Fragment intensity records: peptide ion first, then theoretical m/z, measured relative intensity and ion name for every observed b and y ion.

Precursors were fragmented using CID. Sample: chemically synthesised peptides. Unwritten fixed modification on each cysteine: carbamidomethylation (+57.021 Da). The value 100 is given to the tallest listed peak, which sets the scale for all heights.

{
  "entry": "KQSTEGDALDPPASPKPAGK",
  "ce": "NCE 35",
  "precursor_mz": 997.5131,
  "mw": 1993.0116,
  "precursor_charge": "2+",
  "ms2": {"1420.7430": [1.0, "y15"], "1397.6543": [2.0, "b14"], "1248.6947": [3.0, "y13"], "1064.5735": [1.0, "y11"], "1045.4796": [85.0, "b10"], "949.5466": [100.0, "y10"], "933.4656": [10.0, "y19(2+)"], "930.4527": [4.0, "b9"], "924.4603": [2.0, "b19(2+)"], "869.4363": [1.0, "y18(2+)"], "852.4938": [2.0, "y9"], "817.3687": [1.0, "b8"], "811.9047": [3.0, "b16(2+)"], "746.3315": [5.0, "b7"], "684.4039": [1.0, "y7"], "597.3719": [2.0, "y6"], "574.2831": [1.0, "b5"], "372.2242": [2.0, "y4"]}
}

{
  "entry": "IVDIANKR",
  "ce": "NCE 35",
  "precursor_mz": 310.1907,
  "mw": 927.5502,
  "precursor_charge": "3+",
  "ms2": {"488.2939": [2.0, "y4"], "417.2568": [2.0, "y3"], "408.2403": [67.0, "y7(2+)"], "358.7061": [100.0, "y6(2+)"], "328.1867": [3.0, "b3"], "301.1927": [13.0, "y5(2+)"], "213.1598": [11.0, "b2"], "175.1190": [2.0, "y1"]}
}

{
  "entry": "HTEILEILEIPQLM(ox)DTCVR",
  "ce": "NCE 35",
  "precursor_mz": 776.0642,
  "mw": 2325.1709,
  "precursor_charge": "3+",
  "ms2": {"1377.6501": [3.0, "y11"], "1248.6075": [5.0, "y10"], "1191.6620": [43.0, "b10"], "1135.5234": [82.0, "y9"], "1078.5779": [50.0, "b9"], "1076.5369": [16.0, "b18(2+)"], "1044.5394": [2.0, "y17(2+)"], "1038.4707": [6.0, "y8"], "1027.0027": [16.0, "b17(2+)"], "980.0181": [4.0, "y16(2+)"], "949.5353": [7.0, "b8"], "946.9873": [4.0, "b16(2+)"], "910.4121": [13.0, "y7"], "896.4635": [2.0, "b15(2+)"], "866.9340": [3.0, "y14(2+)"], "838.9500": [5.0, "b14(2+)"], "836.4512": [23.0, "b7"], "802.4128": [1.0, "y13(2+)"], "797.3281": [13.0, "y6"], "765.4323": [15.0, "b13(2+)"], "745.8707": [14.0, "y12(2+)"], "723.3672": [11.0, "b6"], "708.8903": [18.0, "b12(2+)"], "689.3287": [6.0, "y11(2+)"], "650.2927": [9.0, "y5"], "644.8610": [2.0, "b11(2+)"], "596.3346": [31.0, "b10(2+)"], "594.3246": [2.0, "b5"], "568.2654": [100.0, "y9(2+)"], "539.7926": [37.0, "b9(2+)"], "535.2657": [6.0, "y4"], "481.2405": [2.0, "b4"], "475.2713": [18.0, "b8(2+)"], "455.7097": [2.0, "y7(2+)"], "434.2180": [7.0, "y3"], "418.7292": [3.0, "b7(2+)"], "274.1874": [2.0, "y2"]}
}

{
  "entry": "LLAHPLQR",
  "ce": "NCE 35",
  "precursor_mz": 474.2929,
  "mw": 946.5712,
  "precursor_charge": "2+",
  "ms2": {"773.4669": [5.0, "b7"], "721.4104": [33.0, "y6"], "650.3733": [23.0, "y5"], "645.4083": [2.0, "b6"], "513.3143": [100.0, "y4"], "435.2714": [36.0, "b4"], "417.7509": [21.0, "y7(2+)"], "416.2616": [2.0, "y3"], "361.2088": [47.0, "y6(2+)"], "325.6903": [36.0, "y5(2+)"], "303.1775": [2.0, "y2"], "298.2125": [3.0, "b3"], "257.1608": [1.0, "y4(2+)"], "227.1754": [12.0, "b2"], "175.1190": [3.0, "y1"]}
}

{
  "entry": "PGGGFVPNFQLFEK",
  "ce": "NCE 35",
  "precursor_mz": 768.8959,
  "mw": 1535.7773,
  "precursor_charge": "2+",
  "ms2": {"1439.7318": [2.0, "y13"], "1390.6790": [3.0, "b13"], "1325.6888": [1.0, "y11"], "1268.6674": [3.0, "y10"], "1261.6365": [3.0, "b12"], "1121.5990": [13.0, "y9"], "1114.5680": [3.0, "b11"], "1022.5306": [100.0, "y8"], "1001.4839": [1.0, "b10"], "925.4778": [3.0, "y7"], "873.4254": [1.0, "b9"], "811.4349": [2.0, "y6"], "726.3569": [4.0, "b8"], "720.3695": [3.0, "y13(2+)"], "691.8588": [1.0, "y12(2+)"], "664.3665": [4.0, "y5"], "663.3481": [2.0, "y11(2+)"], "634.8373": [11.0, "y10(2+)"], "612.3140": [3.0, "b7"], "561.3031": [1.0, "y9(2+)"], "536.3079": [6.0, "y4"], "515.2612": [30.0, "b6"], "511.7689": [2.0, "y8(2+)"], "423.2238": [4.0, "y3"], "416.1928": [19.0, "b5"], "269.1244": [4.0, "b4"]}
}